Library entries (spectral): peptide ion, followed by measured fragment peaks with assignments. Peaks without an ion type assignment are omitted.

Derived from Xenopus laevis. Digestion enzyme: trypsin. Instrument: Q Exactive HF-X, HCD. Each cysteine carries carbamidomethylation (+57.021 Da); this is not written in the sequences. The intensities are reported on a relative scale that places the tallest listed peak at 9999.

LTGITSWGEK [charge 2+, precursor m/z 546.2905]
102.06,1618 = imm(E)
129.10,7665 = y1-H2O+
130.09,2064 = y1-NH3+
147.11,3518 = y1+
159.09,3923 = imm(W)
187.14,7758 = a2+
197.13,1525 = b2-H2O+
215.14,4362 = b2+
244.17,1019 = a3+
254.15,3164 = b3-H2O+
333.17,2480 = y3+
519.26,2905 = y4+
606.29,2654 = y5+
707.33,6913 = y6+
820.42,867 = y7+
877.44,9999 = y8+
978.49,4267 = y9+
Certainty: 99%